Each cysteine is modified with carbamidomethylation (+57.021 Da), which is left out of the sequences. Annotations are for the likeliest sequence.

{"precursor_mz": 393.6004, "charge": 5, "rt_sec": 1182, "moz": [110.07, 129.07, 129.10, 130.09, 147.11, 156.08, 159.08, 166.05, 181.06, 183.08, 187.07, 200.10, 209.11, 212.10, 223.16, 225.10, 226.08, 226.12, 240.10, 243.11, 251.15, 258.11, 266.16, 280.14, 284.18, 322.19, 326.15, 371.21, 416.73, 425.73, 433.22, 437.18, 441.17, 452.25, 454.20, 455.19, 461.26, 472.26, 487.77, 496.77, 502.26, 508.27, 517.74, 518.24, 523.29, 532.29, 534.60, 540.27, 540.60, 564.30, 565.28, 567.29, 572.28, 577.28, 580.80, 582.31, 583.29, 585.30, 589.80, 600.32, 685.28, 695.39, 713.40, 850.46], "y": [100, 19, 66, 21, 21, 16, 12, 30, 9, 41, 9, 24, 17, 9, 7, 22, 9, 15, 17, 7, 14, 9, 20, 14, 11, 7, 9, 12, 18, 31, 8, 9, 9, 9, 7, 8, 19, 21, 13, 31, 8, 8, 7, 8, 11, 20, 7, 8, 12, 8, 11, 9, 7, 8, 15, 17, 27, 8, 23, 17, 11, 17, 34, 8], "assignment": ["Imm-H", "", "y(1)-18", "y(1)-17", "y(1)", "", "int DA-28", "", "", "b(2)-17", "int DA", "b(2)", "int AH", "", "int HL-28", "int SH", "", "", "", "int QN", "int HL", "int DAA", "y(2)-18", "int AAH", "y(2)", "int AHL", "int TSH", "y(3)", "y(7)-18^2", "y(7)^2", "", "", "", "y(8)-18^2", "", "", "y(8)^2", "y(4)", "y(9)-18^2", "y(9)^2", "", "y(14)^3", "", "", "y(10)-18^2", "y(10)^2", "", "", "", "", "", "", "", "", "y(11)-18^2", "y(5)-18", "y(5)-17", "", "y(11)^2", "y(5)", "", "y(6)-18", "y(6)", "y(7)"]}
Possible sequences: {"AQQNTDKDAAAHLQTSHK": "99%"}
Modified residues: none | Molecular formula: C80H130N28O30 | Monoisotopic mass: 1962.9508 Da | Species: Homo sapiens | Precursor neutral mass: 1962.966 Da

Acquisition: The biological source of the sample is Homo sapiens. Proteolytic enzyme: trypsin. Fragmentation by HCD.